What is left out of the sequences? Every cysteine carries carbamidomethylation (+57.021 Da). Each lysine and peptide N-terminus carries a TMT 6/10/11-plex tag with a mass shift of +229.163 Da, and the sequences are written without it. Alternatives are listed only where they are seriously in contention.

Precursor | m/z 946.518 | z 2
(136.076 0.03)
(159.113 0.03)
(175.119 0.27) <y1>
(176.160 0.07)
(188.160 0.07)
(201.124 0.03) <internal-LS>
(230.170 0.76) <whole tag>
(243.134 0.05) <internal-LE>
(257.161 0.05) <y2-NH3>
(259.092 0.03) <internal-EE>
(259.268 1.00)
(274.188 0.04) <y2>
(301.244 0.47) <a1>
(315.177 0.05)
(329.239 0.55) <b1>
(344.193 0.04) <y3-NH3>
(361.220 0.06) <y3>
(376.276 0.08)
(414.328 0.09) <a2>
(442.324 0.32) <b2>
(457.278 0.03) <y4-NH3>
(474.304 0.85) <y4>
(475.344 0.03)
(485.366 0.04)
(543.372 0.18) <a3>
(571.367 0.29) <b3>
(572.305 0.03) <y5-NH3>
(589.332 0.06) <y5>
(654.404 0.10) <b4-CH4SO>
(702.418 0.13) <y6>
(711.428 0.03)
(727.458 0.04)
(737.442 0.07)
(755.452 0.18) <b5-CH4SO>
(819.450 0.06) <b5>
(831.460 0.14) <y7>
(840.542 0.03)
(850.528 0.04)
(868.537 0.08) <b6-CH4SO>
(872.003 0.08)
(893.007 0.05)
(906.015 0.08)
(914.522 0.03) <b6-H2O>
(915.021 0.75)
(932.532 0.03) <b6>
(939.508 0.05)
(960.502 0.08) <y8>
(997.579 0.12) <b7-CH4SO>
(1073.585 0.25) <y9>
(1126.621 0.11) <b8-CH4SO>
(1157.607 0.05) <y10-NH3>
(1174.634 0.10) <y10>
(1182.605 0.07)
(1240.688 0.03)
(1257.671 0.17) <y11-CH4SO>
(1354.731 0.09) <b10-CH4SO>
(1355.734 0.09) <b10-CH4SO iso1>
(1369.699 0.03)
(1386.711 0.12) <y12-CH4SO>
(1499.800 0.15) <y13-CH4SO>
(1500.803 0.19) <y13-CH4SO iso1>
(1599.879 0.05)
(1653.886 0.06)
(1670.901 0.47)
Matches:
- VLEM(+15.99)TIEELDLSVR (confidence 0.99)
Chemical formula: C79[13C]4H143N18[15N]O28S; Calculated monoisotopic mass: 1891.0175 Da; Explained intensity: 66%; Bonds covered: 13 of 13; Organism: Bacillus subtilis

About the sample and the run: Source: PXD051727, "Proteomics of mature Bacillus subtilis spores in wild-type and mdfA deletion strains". The specimen is from Bacillus subtilis PY79. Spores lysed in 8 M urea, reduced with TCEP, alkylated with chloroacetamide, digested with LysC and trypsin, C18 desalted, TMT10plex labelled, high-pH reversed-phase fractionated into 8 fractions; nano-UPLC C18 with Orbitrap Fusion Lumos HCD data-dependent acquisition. Sample conditions: strain: PY79; material: mature spores; extract: high pH reversed-phase peptide fraction; fraction: 2. Digestion protease: trypsin.